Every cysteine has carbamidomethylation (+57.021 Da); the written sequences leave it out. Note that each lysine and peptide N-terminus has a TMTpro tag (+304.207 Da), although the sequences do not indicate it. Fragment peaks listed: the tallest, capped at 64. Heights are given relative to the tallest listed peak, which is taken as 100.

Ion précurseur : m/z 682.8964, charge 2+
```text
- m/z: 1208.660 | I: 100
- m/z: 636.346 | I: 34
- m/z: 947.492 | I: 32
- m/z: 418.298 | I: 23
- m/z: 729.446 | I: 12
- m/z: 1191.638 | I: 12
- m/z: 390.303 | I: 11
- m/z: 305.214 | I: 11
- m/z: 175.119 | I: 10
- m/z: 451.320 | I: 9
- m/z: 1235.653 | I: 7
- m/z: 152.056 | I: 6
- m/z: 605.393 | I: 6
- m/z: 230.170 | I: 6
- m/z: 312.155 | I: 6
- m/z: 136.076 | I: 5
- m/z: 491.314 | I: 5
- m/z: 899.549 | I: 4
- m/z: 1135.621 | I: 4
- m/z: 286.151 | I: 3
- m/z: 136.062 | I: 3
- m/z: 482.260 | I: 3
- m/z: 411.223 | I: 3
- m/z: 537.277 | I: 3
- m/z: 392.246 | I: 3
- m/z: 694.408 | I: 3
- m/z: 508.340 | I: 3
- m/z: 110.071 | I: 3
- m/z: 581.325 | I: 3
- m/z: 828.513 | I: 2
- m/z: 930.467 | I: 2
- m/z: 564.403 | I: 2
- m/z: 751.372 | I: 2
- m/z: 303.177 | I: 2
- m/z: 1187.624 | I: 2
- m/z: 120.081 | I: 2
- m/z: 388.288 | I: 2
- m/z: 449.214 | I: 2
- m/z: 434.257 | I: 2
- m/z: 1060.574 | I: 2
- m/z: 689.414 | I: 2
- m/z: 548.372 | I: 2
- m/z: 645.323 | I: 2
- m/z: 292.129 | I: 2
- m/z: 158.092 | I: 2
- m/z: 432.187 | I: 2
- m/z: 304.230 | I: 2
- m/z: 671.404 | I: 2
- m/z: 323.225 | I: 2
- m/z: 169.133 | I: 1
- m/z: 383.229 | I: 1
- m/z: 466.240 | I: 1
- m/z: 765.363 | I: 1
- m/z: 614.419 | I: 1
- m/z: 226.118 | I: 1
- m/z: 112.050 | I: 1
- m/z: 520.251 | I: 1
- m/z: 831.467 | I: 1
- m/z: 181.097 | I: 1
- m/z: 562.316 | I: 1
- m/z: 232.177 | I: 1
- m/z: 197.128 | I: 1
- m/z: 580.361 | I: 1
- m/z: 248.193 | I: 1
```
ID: LPVDVAYQR [0.99]
Chemical formula: C56[13C]7H102N14[15N]2O17; Explained intensity: 46%; Bonds covered: 7 of 8; Measured neutral mass: 1363.778 Da; Order not fixed by the main ion series: P2-V3
Peaks accounted for: 636.346 [y(5)]; 947.492 [y(8)]; 418.298 [b(1)]; 729.446 [b(4)]; 390.303 [a(1)]; 305.214 [whole tag]; 175.119 [y(1)]; 312.155 [internal PVD]; 136.076 [Imm-Y]; 899.549 [b(6)]; 286.151 [y(2)-NH3]; 482.260 [internal PVDVA]; 411.223 [internal PVDV]; 537.277 [y(4)]; 828.513 [b(5)]; 930.467 [y(8)-NH3]; 751.372 [y(6)]; 303.177 [y(2)]; 449.214 [y(3)-NH3]; 645.323 [internal PVDVAY]; 158.092 [y(1)-NH3]; 466.240 [y(3)]; 614.419 [b(3)]; 520.251 [y(4)-NH3]

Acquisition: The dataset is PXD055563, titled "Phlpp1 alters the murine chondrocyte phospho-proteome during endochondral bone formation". The sample material stems from Mus musculus. The proteins underwent trypsin digestion. Measurements were performed with Orbitrap Fusion Lumos as the instrument.